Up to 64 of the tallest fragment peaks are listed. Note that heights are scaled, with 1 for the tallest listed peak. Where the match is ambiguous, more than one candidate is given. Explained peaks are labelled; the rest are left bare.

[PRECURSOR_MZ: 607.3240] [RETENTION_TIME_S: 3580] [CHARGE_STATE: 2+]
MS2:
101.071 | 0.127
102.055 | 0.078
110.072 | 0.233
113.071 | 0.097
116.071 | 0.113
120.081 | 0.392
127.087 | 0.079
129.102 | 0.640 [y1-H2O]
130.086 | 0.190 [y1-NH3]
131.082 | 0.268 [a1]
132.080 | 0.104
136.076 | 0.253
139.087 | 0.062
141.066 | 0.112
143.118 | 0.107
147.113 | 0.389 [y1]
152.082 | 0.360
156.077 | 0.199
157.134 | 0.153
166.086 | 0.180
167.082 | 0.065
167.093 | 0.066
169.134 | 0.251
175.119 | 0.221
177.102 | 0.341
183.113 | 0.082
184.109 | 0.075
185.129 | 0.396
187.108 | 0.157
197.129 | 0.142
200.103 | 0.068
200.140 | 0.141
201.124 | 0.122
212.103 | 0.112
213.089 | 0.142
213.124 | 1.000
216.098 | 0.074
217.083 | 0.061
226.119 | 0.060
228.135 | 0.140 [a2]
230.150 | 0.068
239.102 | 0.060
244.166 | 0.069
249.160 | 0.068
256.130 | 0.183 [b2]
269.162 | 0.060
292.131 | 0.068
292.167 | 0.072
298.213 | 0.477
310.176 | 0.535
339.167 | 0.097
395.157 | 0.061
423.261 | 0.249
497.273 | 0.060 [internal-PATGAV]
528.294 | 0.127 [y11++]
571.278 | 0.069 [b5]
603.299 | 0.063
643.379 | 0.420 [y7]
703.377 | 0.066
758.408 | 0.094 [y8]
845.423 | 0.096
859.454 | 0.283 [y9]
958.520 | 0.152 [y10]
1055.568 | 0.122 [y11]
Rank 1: [+57.0215]-TPVTDPATGAVK - likely, 80%

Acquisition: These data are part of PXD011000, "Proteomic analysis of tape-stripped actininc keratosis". The sample is from Homo sapiens. The study evaluates tape stripping of the stratum corneum as a non-invasive way to profile the skin proteome in actinic keratosis. Tape strips from lesional and normal skin of five patients were analysed by label-free LC-MS/MS, each in two technical replicate injections. Peptides were generated by digestion with trypsin. Mass spectrometer Q Exactive, fragmentation HCD.